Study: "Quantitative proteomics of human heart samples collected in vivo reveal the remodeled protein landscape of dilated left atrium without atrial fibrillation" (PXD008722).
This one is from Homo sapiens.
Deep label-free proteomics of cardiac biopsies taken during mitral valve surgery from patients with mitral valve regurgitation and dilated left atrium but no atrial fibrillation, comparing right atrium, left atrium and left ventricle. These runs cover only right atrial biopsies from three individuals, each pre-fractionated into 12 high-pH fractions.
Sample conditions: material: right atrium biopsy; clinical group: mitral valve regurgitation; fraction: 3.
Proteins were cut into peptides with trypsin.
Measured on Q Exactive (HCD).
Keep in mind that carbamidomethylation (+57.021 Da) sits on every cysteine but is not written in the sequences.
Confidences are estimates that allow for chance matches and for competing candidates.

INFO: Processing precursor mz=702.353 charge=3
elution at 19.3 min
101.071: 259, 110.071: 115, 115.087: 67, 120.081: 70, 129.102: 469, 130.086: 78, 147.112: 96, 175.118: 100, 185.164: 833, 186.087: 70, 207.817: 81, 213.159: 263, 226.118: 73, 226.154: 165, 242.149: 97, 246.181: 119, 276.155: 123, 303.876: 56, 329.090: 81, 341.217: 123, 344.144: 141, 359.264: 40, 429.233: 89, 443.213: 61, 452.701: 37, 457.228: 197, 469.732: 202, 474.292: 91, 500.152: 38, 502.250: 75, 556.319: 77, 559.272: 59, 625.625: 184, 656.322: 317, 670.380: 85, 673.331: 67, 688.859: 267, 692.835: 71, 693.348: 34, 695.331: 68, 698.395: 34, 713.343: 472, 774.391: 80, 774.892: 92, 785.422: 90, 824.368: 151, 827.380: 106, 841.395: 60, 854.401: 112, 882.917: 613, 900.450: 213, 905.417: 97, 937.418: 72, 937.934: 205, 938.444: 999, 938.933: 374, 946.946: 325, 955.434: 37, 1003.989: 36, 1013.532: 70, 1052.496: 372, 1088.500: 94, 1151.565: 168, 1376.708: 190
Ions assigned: immonium Q 101.07, y1-H2O+ 129.10, y1-NH3+ 130.09, y1+ 147.11, a2+ 185.16, int(QG) 186.09, b2+ 213.16, int(PQ) 226.12, int(PK) 226.15, int(IQ) 242.15, y2+ 276.16, b3+ 341.22, y9++ 469.73, y4+ 502.25, y5+ 559.27, y6+ 656.32, y13++ 688.86, y7-H2O+ 695.33, y7+ 713.34, y15++ 774.39, y15++ iso1 774.89, y8-NH3+ 824.37, y8+ 841.40, y16++ 854.40, y17++ 882.92, y18-H2O++ 937.93, y18++ 946.95, y10+ 1052.50, y11+ 1151.57, y13+ 1376.71
Best match: VIQGCGNPKVNPQGPGPEEK
Probability: 99%
Mods: only the fixed ones; Chemical formula: C89H145N27O30S; Bonds covered: 15 of 19